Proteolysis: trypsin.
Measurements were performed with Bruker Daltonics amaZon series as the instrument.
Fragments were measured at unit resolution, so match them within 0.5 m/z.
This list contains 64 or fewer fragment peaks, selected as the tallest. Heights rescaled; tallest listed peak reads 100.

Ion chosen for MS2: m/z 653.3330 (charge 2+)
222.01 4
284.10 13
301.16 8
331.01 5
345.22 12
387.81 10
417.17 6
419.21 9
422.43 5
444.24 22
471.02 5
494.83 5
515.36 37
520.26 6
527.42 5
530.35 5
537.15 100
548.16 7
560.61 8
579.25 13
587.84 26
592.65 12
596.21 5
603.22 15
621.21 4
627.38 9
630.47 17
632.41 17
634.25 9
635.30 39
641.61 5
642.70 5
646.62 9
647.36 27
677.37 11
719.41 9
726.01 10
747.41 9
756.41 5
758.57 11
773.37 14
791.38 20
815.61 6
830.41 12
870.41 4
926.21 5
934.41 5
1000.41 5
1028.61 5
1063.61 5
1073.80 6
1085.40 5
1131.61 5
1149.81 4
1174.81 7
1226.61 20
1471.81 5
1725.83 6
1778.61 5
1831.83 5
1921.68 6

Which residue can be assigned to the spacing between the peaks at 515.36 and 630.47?
The gap amounts to 115.11; the matching residue is aspartate (D) at residue mass 115.03.

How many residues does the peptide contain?
Length: 12 residues.

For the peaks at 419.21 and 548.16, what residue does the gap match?
The gap comes to 128.95. The residue that fits is glutamate (E), residue mass 129.04.

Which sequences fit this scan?
MTGEEKDAVLGR [near certain, 99%]

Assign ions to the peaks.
{"345.22": "y3", "444.24": "y4", "515.36": "y5", "630.47": "y6", "758.57": "y7", "1073.80": "y10", "537.15": "y10^2", "1174.81": "y11", "587.84": "y11^2", "419.21": "b4", "548.16": "b5", "791.38": "b7", "1131.61": "b11", "870.41": "y8-17", "530.35": "b5-18", "773.37": "b7-18", "520.26": "a5"}

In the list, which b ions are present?
b4, b5, b7 and b11.

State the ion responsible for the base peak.
You are looking at y10^2 at m/z 537.15, which corresponds to the last 10 residues (GEEKDAVLGR), charge 2+.

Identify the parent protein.
3-hydroxybutyryl-CoA dehydrogenase (hbd2, A0A975BPP4), residues 59 to 70.